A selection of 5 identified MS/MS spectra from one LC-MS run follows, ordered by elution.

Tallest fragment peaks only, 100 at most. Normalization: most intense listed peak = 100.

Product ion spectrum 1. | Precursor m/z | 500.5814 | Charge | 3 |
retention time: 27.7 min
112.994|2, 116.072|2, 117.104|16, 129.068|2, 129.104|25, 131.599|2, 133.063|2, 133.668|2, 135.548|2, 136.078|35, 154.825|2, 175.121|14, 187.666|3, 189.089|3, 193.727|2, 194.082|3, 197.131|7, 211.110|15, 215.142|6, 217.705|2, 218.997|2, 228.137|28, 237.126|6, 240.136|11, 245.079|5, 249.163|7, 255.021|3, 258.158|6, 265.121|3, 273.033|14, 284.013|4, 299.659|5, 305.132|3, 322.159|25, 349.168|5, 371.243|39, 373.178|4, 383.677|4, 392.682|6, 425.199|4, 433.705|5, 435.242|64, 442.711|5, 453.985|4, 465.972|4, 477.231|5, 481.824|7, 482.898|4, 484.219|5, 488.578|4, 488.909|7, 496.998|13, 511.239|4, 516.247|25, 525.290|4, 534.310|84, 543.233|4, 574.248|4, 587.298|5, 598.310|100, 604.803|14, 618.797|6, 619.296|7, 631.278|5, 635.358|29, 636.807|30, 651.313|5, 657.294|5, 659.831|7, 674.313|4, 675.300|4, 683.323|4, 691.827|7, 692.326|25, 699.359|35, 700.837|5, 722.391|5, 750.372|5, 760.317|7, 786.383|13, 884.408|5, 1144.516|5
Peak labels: 175.121 is y1 +R | 322.159 is y2 +M[+15.9949] | 435.242 is y3 +I | 598.310 is y4 +Y | 299.659 is y4^2 | 699.359 is y5 +T | 1144.516 is y9 | 636.807 is y10^2 +K | 700.837 is y11^2 +Q | 228.137 is b2 +VQ | 258.158 is y2-64 | 305.132 is y2-17 | 371.243 is y3-64 | 534.310 is y4-64 | 635.358 is y5-64 | 722.391 is y6-64 | 604.803 is y10-64^2 | 691.827 is y11-18^2 | 692.326 is y11-17^2 | 211.110 is b2-17 | 349.168 is b6-17^2 | 392.682 is b7-17^2 | 442.711 is b8-18^2 | 750.372 is precursor^2 | 189.089 is internal ST | 237.126 is internal TY-28 | 245.079 is internal ED | 265.121 is internal TY | 373.178 is internal KED | 136.078 is immonium Y
Hits:
1. VQKEDNSTYIM[+15.9949]R 99%
Formula: C62H102N18O23S | Organism: Homo sapiens | Residues the ladder does not order: E4-S7

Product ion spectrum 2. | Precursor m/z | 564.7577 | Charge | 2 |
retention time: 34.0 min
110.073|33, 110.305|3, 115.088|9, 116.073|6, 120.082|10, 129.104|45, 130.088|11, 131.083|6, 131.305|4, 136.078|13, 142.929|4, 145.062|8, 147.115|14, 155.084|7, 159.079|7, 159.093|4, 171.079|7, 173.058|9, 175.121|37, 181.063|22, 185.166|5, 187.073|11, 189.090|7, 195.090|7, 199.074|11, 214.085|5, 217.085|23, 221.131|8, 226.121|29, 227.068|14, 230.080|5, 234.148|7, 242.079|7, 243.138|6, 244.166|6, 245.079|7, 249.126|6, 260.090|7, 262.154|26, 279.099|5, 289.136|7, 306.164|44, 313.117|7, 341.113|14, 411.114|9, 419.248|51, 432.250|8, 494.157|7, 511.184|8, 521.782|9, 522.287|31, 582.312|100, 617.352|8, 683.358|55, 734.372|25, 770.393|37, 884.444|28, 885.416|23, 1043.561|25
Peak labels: 175.121 is y1 +R | 306.164 is y2 +M | 419.248 is y3 +I | 582.312 is y4 +Y | 683.358 is y5 +T | 770.393 is y6 +S | 884.444 is y7 +N | 245.079 is b2 +ED | 289.136 is y2-17 | 227.068 is b2-18 | 341.113 is b3-18 | 217.085 is a2 | 171.079 is internal ST-18 | 189.090 is internal ST | 230.080 is internal DN | 136.078 is immonium Y
Hits:
1. EDNSTYIMR 99%
Formula: C46H73N13O18S | Organism: Homo sapiens | Residues the ladder does not order: E1-D2

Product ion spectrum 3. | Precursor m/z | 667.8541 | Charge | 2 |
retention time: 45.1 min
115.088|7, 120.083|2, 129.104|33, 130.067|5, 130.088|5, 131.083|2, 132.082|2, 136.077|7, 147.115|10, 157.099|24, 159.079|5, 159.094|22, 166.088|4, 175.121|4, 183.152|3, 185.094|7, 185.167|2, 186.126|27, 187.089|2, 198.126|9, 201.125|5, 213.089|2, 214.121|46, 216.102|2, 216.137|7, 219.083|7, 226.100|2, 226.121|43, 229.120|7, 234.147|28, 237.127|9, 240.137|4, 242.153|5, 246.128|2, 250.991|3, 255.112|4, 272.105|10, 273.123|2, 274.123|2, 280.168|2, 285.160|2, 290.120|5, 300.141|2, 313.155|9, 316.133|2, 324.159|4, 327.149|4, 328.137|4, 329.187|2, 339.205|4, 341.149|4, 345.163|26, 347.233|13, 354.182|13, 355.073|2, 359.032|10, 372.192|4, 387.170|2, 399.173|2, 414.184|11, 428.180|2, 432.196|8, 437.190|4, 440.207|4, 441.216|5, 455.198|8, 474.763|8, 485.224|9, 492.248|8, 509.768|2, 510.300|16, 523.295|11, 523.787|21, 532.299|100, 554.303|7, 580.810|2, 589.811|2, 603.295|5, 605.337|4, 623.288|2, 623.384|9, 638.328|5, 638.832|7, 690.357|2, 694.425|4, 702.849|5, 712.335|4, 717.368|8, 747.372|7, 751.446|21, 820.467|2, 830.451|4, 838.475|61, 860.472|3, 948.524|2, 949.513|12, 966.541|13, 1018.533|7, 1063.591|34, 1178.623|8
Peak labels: 147.115 is y1 +K | 234.147 is y2 +S | 347.233 is y3 +I | 510.300 is y4 +Y | 623.384 is y5 +L | 694.425 is y6 +A | 751.446 is y7 +G | 838.475 is y8 +S | 966.541 is y9 +Q | 1063.591 is y10 +P | 532.299 is y10^2 | 1178.623 is y11 +D | 589.811 is y11^2 | 157.099 is b1 +[+43.0058]-L | 712.335 is b7 | 130.088 is y1-17 | 216.137 is y2-18 | 339.205 is y6-17^2 | 820.467 is y8-18 | 948.524 is y9-18 | 949.513 is y9-17 | 474.763 is y9-18^2 | 523.295 is y10-18^2 | 523.787 is y10-17^2 | 580.810 is y11-18^2 | 623.288 is b6-18 | 129.104 is a1 | 185.094 is internal DP-28 | 198.126 is internal PQ-28 | 201.125 is internal IS | 213.089 is internal DP | 216.102 is internal QS | 226.121 is internal PQ | 242.153 is internal GAL | 255.112 is internal QSG-18 | 273.123 is internal QSG | 313.155 is internal PQS | 329.187 is internal SGAL | 341.149 is internal DPQ | 428.180 is internal DPQS | 441.216 is internal PQSGA | 554.303 is internal PQSGAL | 136.077 is immonium Y
Hits:
1. [+43.0058]-LDPQSGALYISK 99%
Formula: C59H95N15O20 | Organism: Homo sapiens | Residues the ladder does not order: none

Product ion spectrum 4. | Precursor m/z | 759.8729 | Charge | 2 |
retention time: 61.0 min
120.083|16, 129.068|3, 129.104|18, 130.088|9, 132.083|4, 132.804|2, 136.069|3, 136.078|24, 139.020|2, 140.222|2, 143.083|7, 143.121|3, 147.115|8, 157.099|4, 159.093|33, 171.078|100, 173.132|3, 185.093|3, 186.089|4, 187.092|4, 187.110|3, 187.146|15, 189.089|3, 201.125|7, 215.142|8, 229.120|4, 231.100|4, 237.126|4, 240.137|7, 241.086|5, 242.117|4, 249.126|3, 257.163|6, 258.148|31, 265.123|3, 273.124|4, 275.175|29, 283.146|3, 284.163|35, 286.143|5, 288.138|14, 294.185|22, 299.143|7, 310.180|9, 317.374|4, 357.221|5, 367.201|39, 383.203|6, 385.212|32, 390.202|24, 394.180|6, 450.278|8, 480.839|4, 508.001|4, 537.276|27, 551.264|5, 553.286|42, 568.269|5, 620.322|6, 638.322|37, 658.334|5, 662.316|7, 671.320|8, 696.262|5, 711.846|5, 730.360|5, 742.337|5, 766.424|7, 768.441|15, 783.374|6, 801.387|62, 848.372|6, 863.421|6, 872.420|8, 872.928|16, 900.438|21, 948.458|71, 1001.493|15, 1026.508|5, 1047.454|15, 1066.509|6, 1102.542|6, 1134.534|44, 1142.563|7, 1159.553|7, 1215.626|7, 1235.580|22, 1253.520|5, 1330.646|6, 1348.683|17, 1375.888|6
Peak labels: 147.115 is y1 +K | 275.175 is y2 +Q | 390.202 is y3 +D | 537.276 is y4 +F | 638.322 is y5 +T | 801.387 is y6 +Y | 948.458 is y7 +F | 1134.534 is y8 +W | 1235.580 is y9 +T | 1348.683 is y10 +L | 171.078 is b1 +[+42.0106]-Q | 284.163 is b2 +L | 385.212 is b3 +T | 129.104 is y1-18 | 130.088 is y1-17 | 257.163 is y2-18 | 258.148 is y2-17 | 783.374 is y6-18 | 367.201 is b3-18 | 553.286 is b4-18 | 863.421 is b6-18 | 143.083 is a1 | 357.221 is a3 | 187.146 is internal LT-28 | 215.142 is internal LT | 237.126 is internal YT-28 | 249.126 is internal TF | 265.123 is internal YT | 288.138 is internal TW | 120.083 is immonium F | 136.078 is immonium Y | 159.093 is immonium W
Hits:
1. [+42.0106]-QLTWFYTFDQK 99%
Formula: C74H99N15O20 | Organism: Homo sapiens | Residues the ladder does not order: none

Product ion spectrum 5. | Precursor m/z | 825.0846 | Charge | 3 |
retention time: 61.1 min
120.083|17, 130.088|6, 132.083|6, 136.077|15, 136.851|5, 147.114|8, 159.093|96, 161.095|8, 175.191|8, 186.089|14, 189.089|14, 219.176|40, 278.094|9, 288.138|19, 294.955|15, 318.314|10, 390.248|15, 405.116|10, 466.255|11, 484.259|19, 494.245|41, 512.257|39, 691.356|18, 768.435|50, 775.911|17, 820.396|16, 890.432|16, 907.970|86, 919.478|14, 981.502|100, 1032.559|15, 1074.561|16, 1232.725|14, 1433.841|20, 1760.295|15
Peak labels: 147.114 is y1 +K | 390.248 is y3 +SR | 691.356 is y5 +WD | 820.396 is y6 +E | 919.478 is y7 +V | 1032.559 is y8 +I | 775.911 is y12^2 | 907.970 is y14^2 +YT | 981.502 is y15^2 +F | 1074.561 is y16^2 +W | 512.257 is b4 | 130.088 is y1-17 | 494.245 is b4-18 | 484.259 is a4 | 288.138 is internal TW | 120.083 is immonium F | 136.077 is immonium Y | 159.093 is immonium W
Hits:
1. [-17.0265]-QLTWFYTFDQKIVEWDSRK 99%
Formula: C118H165N27O32 | Organism: Homo sapiens | Residues the ladder does not order: Q1-T3, Y6-T7, F8-K11, W15-D16, S17-R18

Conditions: Sample from Homo sapiens. Enzymatic digestion was performed using trypsin. Fragmentation | HCD.